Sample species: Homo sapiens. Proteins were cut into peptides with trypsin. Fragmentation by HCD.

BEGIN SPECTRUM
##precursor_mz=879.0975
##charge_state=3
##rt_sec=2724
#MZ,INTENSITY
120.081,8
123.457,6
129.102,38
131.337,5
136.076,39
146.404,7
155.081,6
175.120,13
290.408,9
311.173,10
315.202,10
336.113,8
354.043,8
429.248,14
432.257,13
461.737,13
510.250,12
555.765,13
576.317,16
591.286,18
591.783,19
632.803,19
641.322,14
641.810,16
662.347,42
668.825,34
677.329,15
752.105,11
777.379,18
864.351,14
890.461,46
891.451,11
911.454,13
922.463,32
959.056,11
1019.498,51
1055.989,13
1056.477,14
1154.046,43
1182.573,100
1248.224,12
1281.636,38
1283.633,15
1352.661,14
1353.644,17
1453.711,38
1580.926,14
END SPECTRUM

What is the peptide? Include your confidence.
[Acetyl]-SAKPVGPEDMGATAVYELDTEKER [very likely]

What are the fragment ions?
{"175.120": "y1", "432.257": "y3", "662.347": "y5", "777.379": "y6", "890.461": "y7", "1019.498": "y8", "510.250": "y8²⁺", "1182.573": "y9", "1281.636": "y10", "641.322": "y10²⁺", "1352.661": "y11", "1055.989": "y19²⁺", "1154.046": "y21²⁺", "591.783": "b12²⁺", "1453.711": "b15", "632.803": "y10-NH3²⁺", "311.173": "b3-H2O", "668.825": "b14-H2O²⁺", "155.081": "internal GP", "136.076": "imm Y"}